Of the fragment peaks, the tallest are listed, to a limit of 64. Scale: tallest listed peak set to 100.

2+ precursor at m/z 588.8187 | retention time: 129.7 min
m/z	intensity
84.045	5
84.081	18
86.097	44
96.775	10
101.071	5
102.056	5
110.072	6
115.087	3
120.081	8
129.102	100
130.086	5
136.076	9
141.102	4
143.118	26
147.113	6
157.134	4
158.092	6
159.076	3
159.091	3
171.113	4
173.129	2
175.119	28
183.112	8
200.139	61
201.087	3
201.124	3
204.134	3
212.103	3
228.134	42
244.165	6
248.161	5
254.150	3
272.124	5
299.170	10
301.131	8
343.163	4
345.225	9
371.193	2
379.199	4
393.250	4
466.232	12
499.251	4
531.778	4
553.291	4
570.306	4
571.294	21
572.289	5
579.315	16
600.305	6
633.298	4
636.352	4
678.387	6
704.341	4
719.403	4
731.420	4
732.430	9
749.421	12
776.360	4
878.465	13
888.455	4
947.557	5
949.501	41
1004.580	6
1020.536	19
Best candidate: (cam)-VAAEAVLSMTK
Reliability: likely
Observed mass: 1175.623 Da
Interpreted peaks: 129.102 (a1) | 200.139 (a2) | 86.097 (immonium L/I) | 228.134 (b2) | 949.501 (y9) | 143.118 (internal AV-CO) | 1020.536 (y10) | 84.081 (immonium K-NH3) | 579.315 (y5) | 878.465 (y8) | 466.232 (y4) | 749.421 (y7) | 299.170 (b3) | 183.112 (internal LS-H2O) | 678.387 (y6) | 147.113 (y1) | 84.045 (immonium E-H2O) | 102.056 (immonium E) | 248.161 (y2) | 130.086 (y1-NH3) | 272.124 (internal AAE) | 379.199 (y3) | 499.251 (b5) | 171.113 (internal AV) | 343.163 (internal AAEA) | 201.087 (internal AE) | 201.124 (internal LS) | 173.129 (internal LS-CO) | 371.193 (internal AEAV)

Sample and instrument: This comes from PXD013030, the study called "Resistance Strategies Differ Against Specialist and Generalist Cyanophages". Recorded for this sample: organism: Synechococcus; treatment: cyanophage infection. Cleaved with trypsin. The peptide ions were fragmented by HCD; the mass spectrometer was Q Exactive.